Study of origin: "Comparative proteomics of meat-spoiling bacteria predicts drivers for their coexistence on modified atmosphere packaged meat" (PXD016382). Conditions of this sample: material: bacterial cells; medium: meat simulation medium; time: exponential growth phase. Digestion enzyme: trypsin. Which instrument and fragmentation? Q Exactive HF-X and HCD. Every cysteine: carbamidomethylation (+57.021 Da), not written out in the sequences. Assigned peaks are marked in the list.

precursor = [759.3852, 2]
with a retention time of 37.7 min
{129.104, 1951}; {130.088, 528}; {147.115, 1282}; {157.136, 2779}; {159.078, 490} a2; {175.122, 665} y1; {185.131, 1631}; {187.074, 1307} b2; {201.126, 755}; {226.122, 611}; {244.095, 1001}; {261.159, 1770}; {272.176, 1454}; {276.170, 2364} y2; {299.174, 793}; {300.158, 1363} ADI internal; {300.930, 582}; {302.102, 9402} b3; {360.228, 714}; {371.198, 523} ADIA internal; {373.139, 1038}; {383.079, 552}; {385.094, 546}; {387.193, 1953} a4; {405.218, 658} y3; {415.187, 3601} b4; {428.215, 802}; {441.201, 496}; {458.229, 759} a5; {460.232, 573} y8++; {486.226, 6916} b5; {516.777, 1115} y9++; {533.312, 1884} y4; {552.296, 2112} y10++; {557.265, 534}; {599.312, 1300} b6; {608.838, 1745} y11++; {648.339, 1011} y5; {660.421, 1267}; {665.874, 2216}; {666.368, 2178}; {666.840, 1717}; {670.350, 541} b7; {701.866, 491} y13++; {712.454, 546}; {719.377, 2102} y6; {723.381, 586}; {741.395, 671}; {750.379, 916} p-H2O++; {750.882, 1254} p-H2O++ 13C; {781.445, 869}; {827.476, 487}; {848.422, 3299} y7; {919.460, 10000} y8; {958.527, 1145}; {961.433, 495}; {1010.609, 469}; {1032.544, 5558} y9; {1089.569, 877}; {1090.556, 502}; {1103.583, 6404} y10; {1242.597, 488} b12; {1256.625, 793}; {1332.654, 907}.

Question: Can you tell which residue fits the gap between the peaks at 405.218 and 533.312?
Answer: The residue mass of lysine (K) is 128.095, which matches the gap of 128.094.

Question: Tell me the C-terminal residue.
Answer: Arginine (R)

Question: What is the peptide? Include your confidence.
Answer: DADIAIAEADKETR, 99%
Looks chimeric with: AINEMMDRPVVNK/2 at m/z 758.89, with y1 147.115, b2 185.131, y2 261.159, b3 299.174, y3 360.228, y6 712.454, y8 958.527, b8 961.433, y9 1089.569, b11 1256.625, y11 1332.654